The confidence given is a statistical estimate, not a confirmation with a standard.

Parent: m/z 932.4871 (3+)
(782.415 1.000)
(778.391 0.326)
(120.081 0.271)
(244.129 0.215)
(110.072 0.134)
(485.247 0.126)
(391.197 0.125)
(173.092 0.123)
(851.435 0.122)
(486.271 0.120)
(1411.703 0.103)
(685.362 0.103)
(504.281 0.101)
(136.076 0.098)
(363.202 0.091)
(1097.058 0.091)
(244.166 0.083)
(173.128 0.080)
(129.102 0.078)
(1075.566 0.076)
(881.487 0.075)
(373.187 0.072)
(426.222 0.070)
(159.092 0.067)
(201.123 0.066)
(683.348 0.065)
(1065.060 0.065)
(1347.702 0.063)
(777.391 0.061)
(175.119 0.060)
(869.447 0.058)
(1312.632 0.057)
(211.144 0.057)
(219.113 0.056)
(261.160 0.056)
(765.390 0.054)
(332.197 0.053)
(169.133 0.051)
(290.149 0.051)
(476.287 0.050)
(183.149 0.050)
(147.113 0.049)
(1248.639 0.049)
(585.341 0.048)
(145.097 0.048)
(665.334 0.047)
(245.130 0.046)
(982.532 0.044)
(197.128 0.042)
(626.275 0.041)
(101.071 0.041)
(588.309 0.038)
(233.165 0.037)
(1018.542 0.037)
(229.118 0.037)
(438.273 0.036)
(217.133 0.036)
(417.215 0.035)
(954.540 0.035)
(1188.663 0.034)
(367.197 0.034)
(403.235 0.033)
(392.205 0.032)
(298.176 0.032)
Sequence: TAAFLVPILNQM(ox)YELGHVPPPQSTR - 0.99
Mods: oxidation on M12; Explained intensity: 66%; Backbone bonds with an ion: 14 of 24; Stretches of unproven order: P7-L15, P21-Q22, S23-T24
Labelled peaks:
782.415	y7
120.081	imm F
244.129	b3
110.072	imm H
391.197	b4
173.092	b2
486.271	b5-H2O
685.362	y6
504.281	b5
136.076	imm Y
363.202	y3
1097.058	y19++
1075.566	y10
881.487	y8
373.187	b4-H2O
1065.060	y19-CH4SO++
1347.702	y24++
175.119	y1
211.144	int(PI)
219.113	int(AF)
261.160	int(FL)
765.390	y7-NH3
332.197	int(AFL)
169.133	int(VP-CO)
290.149	int(AAF)
476.287	a5
183.149	int(PI-CO)
585.341	b6-H2O
145.097	a2
197.128	int(VP)
101.071	imm Q
588.309	y5
233.165	int(FL-CO)
1018.542	y9
438.273	int(PILN)
403.235	int(AAFL)

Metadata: The sample under study is from Drosophila melanogaster. The peptides come from proteins digested with trypsin. MS2 spectra: HCD, acquired on Q Exactive.